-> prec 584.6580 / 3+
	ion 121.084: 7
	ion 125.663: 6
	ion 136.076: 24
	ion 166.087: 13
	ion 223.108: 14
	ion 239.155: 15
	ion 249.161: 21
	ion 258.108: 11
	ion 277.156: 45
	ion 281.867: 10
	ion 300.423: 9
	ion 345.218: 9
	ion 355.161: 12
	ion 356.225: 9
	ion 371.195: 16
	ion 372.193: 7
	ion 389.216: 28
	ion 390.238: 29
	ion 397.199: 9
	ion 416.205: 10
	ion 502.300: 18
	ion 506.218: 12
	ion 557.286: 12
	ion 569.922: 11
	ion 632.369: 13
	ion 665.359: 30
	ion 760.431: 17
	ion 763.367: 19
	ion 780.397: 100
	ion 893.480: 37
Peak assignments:
Imm-Y 136.08
a2 249.16
EQ internal 258.11
b2 277.16
LEQ internal 371.20
y3-NH3 372.19
y3 389.22
b3 390.24
y4 502.30
b5 632.37
y5 665.36
b6 760.43
y6-NH3 763.37
y6 780.40
y7 893.48
Leading candidate: IYILEQVIDYLNQK - 0.50; alternatively LYILEQVIDYLNQK - 0.50
Mass alone cannot separate the I and L versions.

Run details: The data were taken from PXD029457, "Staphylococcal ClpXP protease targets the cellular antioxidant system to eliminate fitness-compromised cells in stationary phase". Derived from Staphylococcus aureus. Protease used: trypsin. MS instrument: Orbitrap Fusion Lumos.